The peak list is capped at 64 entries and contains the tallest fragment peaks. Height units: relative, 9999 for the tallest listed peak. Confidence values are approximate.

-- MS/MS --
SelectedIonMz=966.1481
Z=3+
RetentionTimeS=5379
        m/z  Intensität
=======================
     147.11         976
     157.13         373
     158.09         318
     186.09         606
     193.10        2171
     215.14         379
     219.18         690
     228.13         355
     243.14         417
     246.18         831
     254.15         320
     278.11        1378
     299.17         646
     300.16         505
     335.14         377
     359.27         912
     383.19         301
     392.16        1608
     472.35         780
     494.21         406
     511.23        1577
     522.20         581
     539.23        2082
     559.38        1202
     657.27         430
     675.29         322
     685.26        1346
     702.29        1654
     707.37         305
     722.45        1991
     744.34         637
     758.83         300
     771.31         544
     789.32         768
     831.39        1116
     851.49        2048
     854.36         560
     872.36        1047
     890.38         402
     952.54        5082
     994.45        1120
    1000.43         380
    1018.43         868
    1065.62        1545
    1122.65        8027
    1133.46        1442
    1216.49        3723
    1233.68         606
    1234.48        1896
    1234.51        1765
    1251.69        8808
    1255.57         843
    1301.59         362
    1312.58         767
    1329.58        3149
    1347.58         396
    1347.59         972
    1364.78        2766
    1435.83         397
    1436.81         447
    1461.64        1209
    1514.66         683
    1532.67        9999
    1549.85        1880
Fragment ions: 147.11 y(1); 246.18 y(2); 359.27 y(3); 472.35 y(4); 559.38 y(5); 722.45 y(6); 851.49 y(7); 952.54 y(8); 1065.62 y(9); 1122.65 y(10); 1251.69 y(11); 1364.78 y(12); 1549.85 y(14); 278.11 b(2); 335.14 b(3); 392.16 b(4); 539.23 b(5); 702.29 b(6); 789.32 b(7); 890.38 b(8); 1018.43 b(9); 1133.46 b(10); 1234.51 b(11); 1347.59 b(12); 1461.64 b(13); 1532.67 b(14); 1233.68 y(11)-H2O; 771.31 b(7)-H2O; 872.36 b(8)-H2O; 1216.49 b(11)-H2O; 1329.58 b(12)-H2O; 1514.66 b(14)-H2O; 193.10 a(1); 511.23 a(5); 158.09 internal NA-CO; 186.09 internal NA; 215.14 internal TI; 228.13 internal IN; 243.14 internal IE; 299.17 internal INA; 300.16 internal IEG
Top hit: [Carbamidomethyl]-YGGGFYSTQDTINAIEGLTEYSLLVK (moderate, 70%)

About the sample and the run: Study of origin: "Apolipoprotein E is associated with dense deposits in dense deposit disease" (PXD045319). The material is from Homo sapiens. Protease for the digest: trypsin.